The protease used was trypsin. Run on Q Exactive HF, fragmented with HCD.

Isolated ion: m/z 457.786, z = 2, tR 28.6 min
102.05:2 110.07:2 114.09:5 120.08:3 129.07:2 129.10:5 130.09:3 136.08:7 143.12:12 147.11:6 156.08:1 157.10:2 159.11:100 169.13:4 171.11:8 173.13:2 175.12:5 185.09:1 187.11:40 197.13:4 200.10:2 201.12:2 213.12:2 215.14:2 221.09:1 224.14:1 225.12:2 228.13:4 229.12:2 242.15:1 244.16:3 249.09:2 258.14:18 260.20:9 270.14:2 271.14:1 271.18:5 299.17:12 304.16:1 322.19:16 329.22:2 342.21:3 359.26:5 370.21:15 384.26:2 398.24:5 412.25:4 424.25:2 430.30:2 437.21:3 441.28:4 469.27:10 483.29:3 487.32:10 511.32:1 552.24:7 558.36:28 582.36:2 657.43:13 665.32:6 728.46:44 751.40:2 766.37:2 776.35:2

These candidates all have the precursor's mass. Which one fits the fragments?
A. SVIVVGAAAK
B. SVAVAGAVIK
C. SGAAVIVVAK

Answer: B (SVAVAGAVIK).

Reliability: very strong
Ions assigned:
y1 147.11
y2 260.20
y3 359.26
y4 430.30
y5 487.32
y5++ 244.16
y6 558.36
y7 657.43
y7++ 329.22
y8 728.46
b2 187.11
b3 258.14
y1-H2O 129.10
y1-NH3 130.09
a2 159.11
int(AG) 129.07
int(VA-CO) 143.12
int(VA) 171.11
int(AGA) 200.10
int(VAG) 228.13
int(AVA) 242.15
int(AVAG) 299.17